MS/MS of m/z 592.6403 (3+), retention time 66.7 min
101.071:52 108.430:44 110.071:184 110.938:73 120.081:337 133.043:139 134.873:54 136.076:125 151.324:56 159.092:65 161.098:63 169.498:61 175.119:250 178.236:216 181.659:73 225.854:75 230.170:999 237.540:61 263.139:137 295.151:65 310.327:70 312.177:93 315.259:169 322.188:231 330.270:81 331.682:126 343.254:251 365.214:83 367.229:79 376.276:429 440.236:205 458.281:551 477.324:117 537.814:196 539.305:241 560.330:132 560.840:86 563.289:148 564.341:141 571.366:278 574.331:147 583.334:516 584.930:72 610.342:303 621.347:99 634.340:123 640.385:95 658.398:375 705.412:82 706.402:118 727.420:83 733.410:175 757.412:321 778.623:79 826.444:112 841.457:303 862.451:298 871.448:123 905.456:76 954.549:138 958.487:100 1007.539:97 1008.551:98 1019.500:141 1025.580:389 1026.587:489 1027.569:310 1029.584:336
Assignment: [+229.1629]-DLLSC[+57.0215]SNFAVQHR
Reliability: good, 95%
PTMs: a TMT 6/10/11-plex tag on the N-terminus and carbamidomethylation on C5
Formula: C73[13C]4H123N22[15N]O23S
Calculated monoisotopic mass: 1774.8987 Da
Precursor error: +0.2 ppm
Backbone bonds with an ion: 11 of 12
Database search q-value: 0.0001
Protein match: VWFA domain-containing protein (MATN2, A0ABI7ZMB3)
Position in protein: 872-884
Organism: Felis catus
Measured neutral mass: 1774.899 Da
Stretches of unproven order: D1-L2
Peak annotations: 230.170 [cleaved tag], 458.281 [b2], 658.398 [b4], 120.081 [imm(F)], 757.412 [y6], 610.342 [y5], 571.366 [b3], 175.119 [y1], 539.305 [y4], 440.236 [y3], 110.071 [imm(H)], 1019.500 [b7], 133.043 [imm(C(cam))], 871.448 [y7], 958.487 [y8], 640.385 [b4-18], 312.177 [y2], 905.456 [b6], 295.151 [y2-17], 101.071 [imm(Q)]

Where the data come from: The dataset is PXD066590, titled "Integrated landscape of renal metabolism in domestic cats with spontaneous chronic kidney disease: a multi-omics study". The sample was prepared from Felis catus. Peptides were generated by digestion with trypsin. Data were collected on Orbitrap Fusion Lumos.